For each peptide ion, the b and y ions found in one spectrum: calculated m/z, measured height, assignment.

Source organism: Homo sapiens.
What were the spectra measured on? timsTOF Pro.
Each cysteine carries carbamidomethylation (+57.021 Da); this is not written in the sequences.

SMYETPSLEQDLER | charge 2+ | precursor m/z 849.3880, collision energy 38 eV
[304.162 14] "y(2)+"
[382.143 50] "b(3)+"
[417.246 16] "y(3)+"
[511.186 20] "b(4)+"
[532.273 6] "y(4)+"
[612.233 28] "b(5)+"
[660.331 13] "y(5)+"
[709.286 18] "b(6)+"
[789.374 38] "y(6)+"
[796.318 14] "b(7)+"
[902.458 32] "y(7)+"
[909.402 11] "b(8)+"
[989.490 14] "y(8)+"
[1038.445 10] "b(9)+"
[1086.543 100] "y(9)+"
[1187.590 11] "y(10)+"
[1316.633 22] "y(11)+"
[1394.614 6] "b(12)+"
[1479.696 15] "y(12)+"

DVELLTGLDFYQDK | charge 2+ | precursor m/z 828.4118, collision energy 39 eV
[262.140 66] "y(2)+"
[344.145 100] "b(3)+"
[390.198 52] "y(3)+"
[457.229 75] "b(4)+"
[553.262 80] "y(4)+"
[570.313 47] "b(5)+"
[671.361 46] "b(6)+"
[700.330 82] "y(5)+"
[728.383 59] "b(7)+"
[815.357 32] "y(6)+"
[841.467 50] "b(8)+"
[928.441 42] "y(7)+"
[985.463 35] "y(8)+"
[1086.510 84] "y(9)+"
[1199.594 39] "y(10)+"
[1312.678 55] "y(11)+"

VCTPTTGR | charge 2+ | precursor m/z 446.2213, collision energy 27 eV
[333.188 100] "y(3)+"
[434.236 71] "y(4)+"
[458.207 71] "b(4)+"
[531.289 40] "y(5)+"
[632.336 77] "y(6)+"
[792.367 91] "y(7)+"

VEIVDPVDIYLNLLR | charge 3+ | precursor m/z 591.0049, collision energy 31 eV
[441.271 93] "b(4)+"
[515.330 47] "y(4)+"
[556.298 54] "b(5)+"
[628.414 65] "y(5)+"
[653.350 77] "b(6)+"
[665.872 68] "y(11)++"
[752.419 100] "b(7)+"
[791.477 93] "y(6)+"
[904.561 38] "y(7)+"
[980.530 26] "b(9)+"
[1019.588 54] "y(8)+"
[1330.737 58] "y(11)+"

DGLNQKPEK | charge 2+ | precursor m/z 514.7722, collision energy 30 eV
[276.155 31] "y(2)+"
[286.140 48] "b(3)+"
[373.208 40] "y(3)+"
[400.183 51] "b(4)+"
[501.303 30] "y(4)+"
[528.241 51] "b(5)+"
[629.362 63] "y(5)+"
[743.405 100] "y(6)+"
[753.389 44] "b(7)+"
[856.489 35] "y(7)+"
[882.432 35] "b(8)+"
[913.510 21] "y(8)+"

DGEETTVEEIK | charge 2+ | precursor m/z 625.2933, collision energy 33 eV
[431.141 99] "b(4)+"
[518.282 68] "y(4)+"
[617.350 43] "y(5)+"
[718.398 79] "y(6)+"
[819.446 66] "y(7)+"
[948.488 100] "y(8)+"

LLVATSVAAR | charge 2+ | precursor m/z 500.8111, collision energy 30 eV
[317.193 36] "y(3)+"
[498.329 19] "b(5)+"
[503.294 23] "y(5)+"
[604.341 100] "y(6)+"
[675.378 58] "y(7)+"
[774.447 22] "y(8)+"
[826.503 17] "b(9)+"
[887.531 43] "y(9)+"

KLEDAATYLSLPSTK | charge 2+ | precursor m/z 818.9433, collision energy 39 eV
[242.186 100] "b(2)+"
[335.193 45] "y(3)+"
[432.245 65] "y(4)+"
[486.256 36] "b(4)+"
[545.329 41] "y(5)+"
[557.293 49] "b(5)+"
[1009.556 47] "y(9)+"
[1080.594 5] "y(10)+"
[1092.557 45] "b(10)+"